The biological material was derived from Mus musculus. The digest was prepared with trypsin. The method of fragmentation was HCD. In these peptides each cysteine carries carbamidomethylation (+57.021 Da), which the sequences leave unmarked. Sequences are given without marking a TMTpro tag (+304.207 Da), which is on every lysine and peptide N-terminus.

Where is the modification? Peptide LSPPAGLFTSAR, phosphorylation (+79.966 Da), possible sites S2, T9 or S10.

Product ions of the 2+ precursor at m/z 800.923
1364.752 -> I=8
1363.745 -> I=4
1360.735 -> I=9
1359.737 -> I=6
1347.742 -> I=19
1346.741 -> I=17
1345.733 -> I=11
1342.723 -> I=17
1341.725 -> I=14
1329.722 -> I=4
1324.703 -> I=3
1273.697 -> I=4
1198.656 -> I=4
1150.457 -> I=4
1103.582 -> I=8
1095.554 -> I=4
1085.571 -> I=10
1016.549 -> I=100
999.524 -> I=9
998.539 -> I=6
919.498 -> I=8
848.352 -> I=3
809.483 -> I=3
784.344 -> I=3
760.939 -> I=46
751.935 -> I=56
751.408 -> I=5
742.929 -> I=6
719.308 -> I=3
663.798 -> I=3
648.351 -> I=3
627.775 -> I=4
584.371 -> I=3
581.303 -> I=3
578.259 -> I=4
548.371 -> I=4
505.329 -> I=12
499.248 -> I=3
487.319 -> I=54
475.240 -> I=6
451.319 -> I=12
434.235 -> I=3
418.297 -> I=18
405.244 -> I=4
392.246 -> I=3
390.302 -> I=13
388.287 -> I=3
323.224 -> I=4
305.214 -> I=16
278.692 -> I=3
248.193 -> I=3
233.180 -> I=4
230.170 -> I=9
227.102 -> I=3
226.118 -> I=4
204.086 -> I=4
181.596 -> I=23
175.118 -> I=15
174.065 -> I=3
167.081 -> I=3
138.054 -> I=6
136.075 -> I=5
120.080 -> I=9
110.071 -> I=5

The peptide is LS(+79.97)PPAGLFTSAR, with the modification on S2. S2 fits y7 at 751.408, y9 at 919.498 and y10 at 1016.549; the alternative, T9, fails to. Ion evidence (y7 at 751.408, y9 at 919.498 and y10 at 1016.549) fits S2, not S10.

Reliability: 99%
Ions assigned:
y10 1016.55
p-H3PO4++ 751.94
b2-H3PO4 487.32
b1 418.30
whole tag 305.21
y1 175.12
a1 390.30
y11-H3PO4 1085.57
y10-NH3 999.52
Imm-F 120.08
y9 919.50
y10-H2O 998.54
y7 751.41
int PAG 226.12
b6-H3PO4 809.48
b3-H3PO4 584.37
y4 434.24
y5 581.30